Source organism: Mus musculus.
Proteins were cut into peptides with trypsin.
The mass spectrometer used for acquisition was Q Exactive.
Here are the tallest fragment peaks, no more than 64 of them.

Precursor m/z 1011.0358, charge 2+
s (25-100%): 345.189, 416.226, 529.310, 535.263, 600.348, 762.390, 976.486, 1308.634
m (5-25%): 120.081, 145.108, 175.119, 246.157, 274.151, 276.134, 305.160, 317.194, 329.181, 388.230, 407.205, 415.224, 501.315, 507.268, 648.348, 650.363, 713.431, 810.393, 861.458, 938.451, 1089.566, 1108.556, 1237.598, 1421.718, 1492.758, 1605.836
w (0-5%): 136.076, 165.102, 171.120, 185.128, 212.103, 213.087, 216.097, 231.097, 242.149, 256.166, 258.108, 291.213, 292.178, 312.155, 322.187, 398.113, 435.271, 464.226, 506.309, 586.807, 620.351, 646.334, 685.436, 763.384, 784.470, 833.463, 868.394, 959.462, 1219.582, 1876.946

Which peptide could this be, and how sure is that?
(itraq4)-EAALALAEGLQC(cam)GSALFR (secure)

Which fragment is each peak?
m/z 120.081: immonium F
m/z 145.108: intact tag
m/z 175.119: y1
m/z 185.128: internal AL
m/z 216.097: internal GSA
m/z 242.149: internal LQ
m/z 246.157: a1
m/z 256.166: internal AAL
m/z 258.108: internal AEG
m/z 274.151: b1
m/z 305.160: y2-17
m/z 317.194: a2
m/z 322.187: y2
m/z 329.181: internal GSAL
m/z 345.189: b2
m/z 388.230: a3
m/z 416.226: b3
m/z 435.271: y3
m/z 501.315: a4
m/z 506.309: y4
m/z 529.310: b4
m/z 600.348: b5
m/z 650.363: y6
m/z 685.436: a6
m/z 713.431: b6
m/z 784.470: b7
m/z 810.393: y7
m/z 938.451: y8
m/z 1108.556: y10
m/z 1219.582: y11-18
m/z 1237.598: y11
m/z 1308.634: y12
m/z 1421.718: y13
m/z 1492.758: y14
m/z 1605.836: y15

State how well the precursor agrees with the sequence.
A theoretical m/z of 1011.0339 puts the error at +1.8 ppm.

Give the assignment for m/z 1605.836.
It is y15 at m/z 1605.836: the last 15 residues (LALAEGLQCGSALFR), charge 1+.

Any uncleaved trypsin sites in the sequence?
Missed sites: 0.